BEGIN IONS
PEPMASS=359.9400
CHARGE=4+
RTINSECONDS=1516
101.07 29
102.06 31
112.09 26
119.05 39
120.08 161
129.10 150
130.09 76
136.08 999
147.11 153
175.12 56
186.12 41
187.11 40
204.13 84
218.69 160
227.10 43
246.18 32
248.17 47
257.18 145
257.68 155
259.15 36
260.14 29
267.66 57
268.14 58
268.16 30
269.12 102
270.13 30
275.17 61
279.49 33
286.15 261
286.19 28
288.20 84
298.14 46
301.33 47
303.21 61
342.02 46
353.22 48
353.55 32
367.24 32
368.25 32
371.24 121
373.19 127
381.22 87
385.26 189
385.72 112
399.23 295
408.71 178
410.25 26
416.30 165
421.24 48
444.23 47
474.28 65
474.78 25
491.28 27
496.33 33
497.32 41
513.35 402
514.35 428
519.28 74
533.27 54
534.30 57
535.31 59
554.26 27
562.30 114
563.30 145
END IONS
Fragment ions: 147.11 y1; 204.13 y2; 275.17 y3; 519.28 b5; 260.14 b5 2+; 373.19 b7 2+; 408.71 b8 2+; 444.23 b9 2+; 129.10 y1-H2O; 130.09 y1-NH3; 186.12 y2-H2O; 187.11 y2-NH3; 533.27 y5-NH3; 491.28 a5; 101.07 Q immonium; 102.06 E immonium; 112.09 R-NH3 immonium; 120.08 F immonium
Matches:
1. GRPHAPEAAQFAGK [near certain]
Formula: C63H97N21O18
Precursor mass error: -0.8 ppm
Cleavages seen: 7 of 13
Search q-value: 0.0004
Source protein: SHC-transforming protein 3 (Shc3, Q61120)
Neutral mass: 1435.731 Da
Order not fixed by the main ion series: G1-A5, P6-E7, Q10-F11
Another precursor seems to contribute: ERLYPLRK, 3+, precursor 358.89. Ions: 286.15 b2; 303.21 y2; 399.23 b3; 416.30 y3; 513.35 y4; 562.30 b4

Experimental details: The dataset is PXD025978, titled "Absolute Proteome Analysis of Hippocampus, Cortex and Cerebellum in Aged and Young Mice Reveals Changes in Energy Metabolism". The material is from Mus musculus. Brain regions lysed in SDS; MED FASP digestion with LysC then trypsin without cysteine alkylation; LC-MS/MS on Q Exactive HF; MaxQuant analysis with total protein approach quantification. Sample conditions: strain: C57BL/10J; extract: SDS lysate, MED FASP LysC and trypsin digest. Proteins were subjected to digestion with trypsin. MS/MS on Q Exactive HF, fragmentation by HCD.